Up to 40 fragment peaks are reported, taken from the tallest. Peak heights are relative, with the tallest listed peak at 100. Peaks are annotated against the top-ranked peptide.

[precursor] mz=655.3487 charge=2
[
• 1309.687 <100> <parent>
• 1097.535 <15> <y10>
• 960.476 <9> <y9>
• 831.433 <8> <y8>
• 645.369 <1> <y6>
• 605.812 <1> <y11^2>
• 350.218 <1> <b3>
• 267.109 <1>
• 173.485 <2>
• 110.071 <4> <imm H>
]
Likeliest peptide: VLHEGEGNIRSV
Posterior probability: 90%
Modified residues: none; Formula: C55H92N18O19; Precursor mass error: +3.2 ppm; Protein match: Vacuolar protein sorting-associated protein 41 homolog (VPS41, P49754); Organism: Homo sapiens; Measured neutral mass: 1308.683 Da

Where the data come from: The biological material was derived from Homo sapiens. The sample: run type: fraction series; strain: SK-N-MC expressing HLA-A*02:01; material: cells; health: Ewing sarcoma; treatment: untreated; extract: HLA class I peptides (bb7.2 immunoprecipitation); fraction: 3. The peptides went into the measurement without being digested by a protease. MS instrument: Orbitrap Fusion.